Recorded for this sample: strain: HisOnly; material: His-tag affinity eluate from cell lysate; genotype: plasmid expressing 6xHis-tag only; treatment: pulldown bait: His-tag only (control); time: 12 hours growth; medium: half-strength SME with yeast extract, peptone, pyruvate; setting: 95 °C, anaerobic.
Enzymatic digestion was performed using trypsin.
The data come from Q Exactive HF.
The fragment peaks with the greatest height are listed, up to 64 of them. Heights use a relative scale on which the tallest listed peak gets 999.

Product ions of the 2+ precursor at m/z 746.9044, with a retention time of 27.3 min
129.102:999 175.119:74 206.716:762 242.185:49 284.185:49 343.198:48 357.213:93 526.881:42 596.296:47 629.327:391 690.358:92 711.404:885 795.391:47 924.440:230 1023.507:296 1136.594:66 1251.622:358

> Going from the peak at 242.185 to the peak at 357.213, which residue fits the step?
Spacing 115.028 -> aspartate (D), residue mass 115.027.

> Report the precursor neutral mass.
A neutral mass of 1491.794 Da follows from (m/z − 1.00728) × 2.

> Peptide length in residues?
Residue count: 12.

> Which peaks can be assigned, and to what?
- y1+ +R, 175.119
- y6+, 795.391
- y7+ +E, 924.440
- y8+ +V, 1023.507
- y9+ +I, 1136.594
- y10+ +D, 1251.622
- y11++ +K, 690.358
- b2+ +IK, 242.185
- b3+ +D, 357.213

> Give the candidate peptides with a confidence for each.
  IKDIVENEYITR | 99%

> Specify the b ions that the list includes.
b2 and b3.

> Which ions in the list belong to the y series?
y1, y6, y7, y8, y9, y10 and y11.

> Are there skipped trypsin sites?
It contains 1, located after K2.